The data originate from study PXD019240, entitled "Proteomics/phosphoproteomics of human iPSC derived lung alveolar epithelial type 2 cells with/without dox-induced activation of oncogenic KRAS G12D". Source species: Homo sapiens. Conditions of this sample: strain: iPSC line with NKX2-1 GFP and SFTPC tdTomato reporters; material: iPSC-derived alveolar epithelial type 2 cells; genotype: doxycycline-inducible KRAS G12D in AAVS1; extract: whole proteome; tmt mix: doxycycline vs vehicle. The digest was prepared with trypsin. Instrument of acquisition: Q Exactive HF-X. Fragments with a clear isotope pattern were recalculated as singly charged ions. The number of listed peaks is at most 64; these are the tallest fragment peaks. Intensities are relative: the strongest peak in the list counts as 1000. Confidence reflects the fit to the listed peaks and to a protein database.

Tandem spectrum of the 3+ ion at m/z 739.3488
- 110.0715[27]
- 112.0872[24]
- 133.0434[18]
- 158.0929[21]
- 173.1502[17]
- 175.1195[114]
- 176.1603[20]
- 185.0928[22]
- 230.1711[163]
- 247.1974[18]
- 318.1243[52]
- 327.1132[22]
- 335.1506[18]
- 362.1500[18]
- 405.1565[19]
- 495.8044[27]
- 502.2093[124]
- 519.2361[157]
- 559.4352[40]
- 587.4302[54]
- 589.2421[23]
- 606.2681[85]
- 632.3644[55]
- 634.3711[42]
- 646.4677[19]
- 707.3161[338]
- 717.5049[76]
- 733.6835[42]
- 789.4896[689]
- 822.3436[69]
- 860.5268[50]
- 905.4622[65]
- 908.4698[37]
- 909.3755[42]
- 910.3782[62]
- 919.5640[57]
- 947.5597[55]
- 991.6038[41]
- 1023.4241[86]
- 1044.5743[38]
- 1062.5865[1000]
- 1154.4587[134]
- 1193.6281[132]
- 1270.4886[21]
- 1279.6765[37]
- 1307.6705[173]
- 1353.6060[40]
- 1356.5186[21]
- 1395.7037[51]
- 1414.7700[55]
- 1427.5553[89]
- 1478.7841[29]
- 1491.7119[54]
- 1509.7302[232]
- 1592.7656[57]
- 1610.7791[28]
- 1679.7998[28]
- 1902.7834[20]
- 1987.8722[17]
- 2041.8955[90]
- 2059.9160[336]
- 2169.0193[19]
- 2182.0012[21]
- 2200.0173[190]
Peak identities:
175.1195	y1 +R
335.1506	y2 +C[Carbamidomethyl]
519.2361	y4 +PS
606.2681	y5 +S
707.3161	y6 +T
822.3436	y7 +D
909.3755	y8 +S
1023.4241	y9 +N
1154.4587	y10 +M
1356.5186	y12 +SD
1427.5553	y13 +A
587.4302	b1 +[TMT6plex]-K[TMT6plex]
789.4896	b3 +SD
860.5268	b4 +A
947.5597	b5 +S
1062.5865	b6 +D
1193.6281	b7 +M
1307.6705	b8 +N
1509.7302	b10 +SD
1610.7791	b11 +T
158.0929	y1-NH3
318.1243	y2-NH3
405.1565	y3-NH3
502.2093	y4-NH3
589.2421	y5-NH3
1044.5743	b6-H2O
1491.7119	b10-H2O
1592.7656	b11-H2O
1679.7998	b12-H2O
559.4352	a1
646.4677	a2
919.5640	a5
1279.6765	a8
185.0928	int. SP
112.0872	immonium R-NH3
133.0434	immonium C(cam)
230.1711	intact tag
Match: [TMT6plex]-K[TMT6plex]SDASDMNSDTSPSC[Carbamidomethyl]R
Est. probability: 99%
Modified residues: a TMT 6/10/11-plex tag on the N-terminus, a TMT 6/10/11-plex tag on K1 and carbamidomethylation on C15 | Formula: C81[13C]8H148N24[15N]2O35S2 | Calculated monoisotopic mass: 2215.0251 Da | Precursor mass error: -0.2 ppm | Share of listed intensity explained: 75% | Bonds covered: 13 of 15 | Source protein: Proline and serine-rich protein 2 (PROSER2, Q86WR7) | Observed mass: 2215.025 Da